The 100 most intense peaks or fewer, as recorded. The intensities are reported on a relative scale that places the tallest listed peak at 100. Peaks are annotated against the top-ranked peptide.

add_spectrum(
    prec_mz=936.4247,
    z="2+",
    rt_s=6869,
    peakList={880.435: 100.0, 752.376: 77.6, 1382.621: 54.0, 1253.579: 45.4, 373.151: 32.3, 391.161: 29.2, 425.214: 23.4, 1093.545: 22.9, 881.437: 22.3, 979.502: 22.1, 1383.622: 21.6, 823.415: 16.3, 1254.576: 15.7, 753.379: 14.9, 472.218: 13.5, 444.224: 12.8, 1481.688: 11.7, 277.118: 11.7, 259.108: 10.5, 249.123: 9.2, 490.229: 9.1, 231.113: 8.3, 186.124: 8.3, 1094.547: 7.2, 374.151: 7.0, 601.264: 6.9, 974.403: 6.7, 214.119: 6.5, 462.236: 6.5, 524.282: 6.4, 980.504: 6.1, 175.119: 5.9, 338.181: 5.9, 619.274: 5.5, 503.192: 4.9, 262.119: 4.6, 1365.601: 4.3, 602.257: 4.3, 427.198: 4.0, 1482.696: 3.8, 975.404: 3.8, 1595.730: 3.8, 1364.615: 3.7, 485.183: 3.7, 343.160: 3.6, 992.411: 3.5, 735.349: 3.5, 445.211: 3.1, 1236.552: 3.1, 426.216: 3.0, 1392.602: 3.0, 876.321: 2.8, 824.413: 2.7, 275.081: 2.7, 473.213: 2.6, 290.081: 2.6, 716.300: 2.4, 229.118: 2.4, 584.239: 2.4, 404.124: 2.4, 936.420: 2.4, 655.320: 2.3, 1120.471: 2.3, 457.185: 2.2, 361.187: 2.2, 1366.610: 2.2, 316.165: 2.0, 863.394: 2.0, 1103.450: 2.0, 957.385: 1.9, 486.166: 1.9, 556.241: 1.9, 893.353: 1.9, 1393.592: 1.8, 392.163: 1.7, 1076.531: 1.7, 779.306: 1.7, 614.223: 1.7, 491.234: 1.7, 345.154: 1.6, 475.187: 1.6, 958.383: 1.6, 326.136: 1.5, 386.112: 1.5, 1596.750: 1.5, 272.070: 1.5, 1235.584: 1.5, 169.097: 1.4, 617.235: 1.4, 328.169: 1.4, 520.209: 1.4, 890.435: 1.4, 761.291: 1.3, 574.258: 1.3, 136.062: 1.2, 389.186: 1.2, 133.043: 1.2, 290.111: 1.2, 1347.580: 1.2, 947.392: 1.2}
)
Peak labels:
y(8): 880.435
y(6): 752.376
y(12): 1382.621
y(11): 1253.579
b(3)-H2O: 373.151
b(3): 391.161
y(3): 425.214
y(10): 1093.545
y(8) 13C: 881.437
y(9): 979.502
y(12) 13C: 1383.622
y(7): 823.415
y(11) 13C: 1254.576
y(6) 13C: 753.379
b(4)-H2O: 472.218
y(13): 1481.688
b(2): 277.118
b(2)-H2O: 259.108
a(2): 249.123
b(4): 490.229
int. NV-CO: 186.124
y(10) 13C: 1094.547
int. C(+57.02)NV: 374.151
b(5)-H2O: 601.264
b(8)-H2O: 974.403
int. NV: 214.119
a(4): 462.236
y(4): 524.282
y(9) 13C: 980.504
y(1): 175.119
y(2): 338.181
b(5): 619.274
int. NVEC(+57.02): 503.192
int. FN: 262.119
y(12)-NH3: 1365.601
y(13) 13C: 1482.696
b(8)-H2O 13C: 975.404
y(14): 1595.730
y(12)-H2O: 1364.615
int. NVE: 343.160
b(8): 992.411
y(6)-NH3: 735.349
y(11)-NH3: 1236.552
y(3) 13C: 426.216
b(7)-NH3: 876.321
y(7) 13C: 824.413
int. C(+57.02)N: 275.081
int. EC(+57.02): 290.081
int. VE: 229.118
int. EC(+57.02)N: 404.124
prec^2: 936.420
y(5): 655.320
b(10): 1120.471
int. FNV: 361.187
y(12)-NH3 13C: 1366.610
b(10)-NH3: 1103.450
b(7): 893.353
b(3) 13C: 392.163
b(6): 779.306
b(4) 13C: 491.234
int. EC(+57.02)N-H2O: 386.112
int. EC(+57.02)-H2O: 272.070
int. AP: 169.097
int. PMV: 328.169
b(6)-H2O: 761.291
Imm-C(cam): 133.043
Possible peptides:
* EFNVEC(+57.02)NVGAPMVSYR (near certain)
Modifications: carbamidomethylation on C6 | Elemental formula: C80H122N22O26S2 | Mass error: +0.3 ppm | Explained intensity: 90% | Bonds covered: 14 of 15

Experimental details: The sample derives from Staphylococcus aureus. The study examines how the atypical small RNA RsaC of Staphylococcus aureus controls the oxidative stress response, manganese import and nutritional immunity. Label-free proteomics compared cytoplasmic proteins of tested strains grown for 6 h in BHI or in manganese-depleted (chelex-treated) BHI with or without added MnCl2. The sample: material: cytoplasmic proteins; method: label-free nanoLC-MS/MS. Enzyme used for proteolysis: trypsin.